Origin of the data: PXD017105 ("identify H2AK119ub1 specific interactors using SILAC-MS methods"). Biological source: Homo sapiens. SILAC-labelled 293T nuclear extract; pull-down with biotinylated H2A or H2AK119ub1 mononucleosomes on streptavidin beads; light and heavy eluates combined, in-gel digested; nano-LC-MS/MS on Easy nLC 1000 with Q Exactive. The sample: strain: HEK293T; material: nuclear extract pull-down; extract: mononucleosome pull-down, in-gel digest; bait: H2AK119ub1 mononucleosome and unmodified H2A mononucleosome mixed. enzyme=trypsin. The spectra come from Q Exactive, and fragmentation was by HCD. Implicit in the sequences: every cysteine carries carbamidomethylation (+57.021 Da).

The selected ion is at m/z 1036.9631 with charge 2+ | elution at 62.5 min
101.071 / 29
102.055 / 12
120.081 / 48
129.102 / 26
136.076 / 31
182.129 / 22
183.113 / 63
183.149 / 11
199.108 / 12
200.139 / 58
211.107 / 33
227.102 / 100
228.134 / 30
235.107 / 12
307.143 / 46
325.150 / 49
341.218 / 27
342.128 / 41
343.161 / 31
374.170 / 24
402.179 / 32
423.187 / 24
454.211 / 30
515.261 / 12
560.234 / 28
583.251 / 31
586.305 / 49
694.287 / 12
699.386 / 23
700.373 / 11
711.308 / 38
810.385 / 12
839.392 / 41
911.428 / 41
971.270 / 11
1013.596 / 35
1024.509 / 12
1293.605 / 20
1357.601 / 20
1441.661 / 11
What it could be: {"QVDPEFADM[+15.9949]ITVQEFCK": 0.90}
Modifications: oxidation on M9
Chemical formula: C90H137N21O31S2
Theoretical neutral mass: 2071.9231 Da
Error: -5.5 ppm
Share of listed intensity explained: 67%
Backbone bonds with an ion: 10 of 16
Residues whose order the peaks leave open: Q1-V2, P4-F6, A7-M9, C16-K17
Explained peaks: y2 +CK 307.143 | y3 +F 454.211 | y4 +E 583.251 | y5 +Q 711.308 | y6 +V 810.385 | y7 +T 911.428 | y8 +I 1024.509 | y11 +ADM[+15.9949] 1357.601 | b2 +QV 228.134 | b3 +D 343.161 | y1-H2O 129.102 | y5-NH3 694.287 | y11-CH4SO 1293.605 | b2-NH3 211.107 | b3-H2O 325.150 | b4-NH3 423.187 | a1 101.071 | a2 200.139 | int PE-CO 199.108 | int PE 227.102 | int DPE 342.128 | int PEF 374.170 | int PEFAD 560.234 | immonium E 102.055 | immonium F 120.081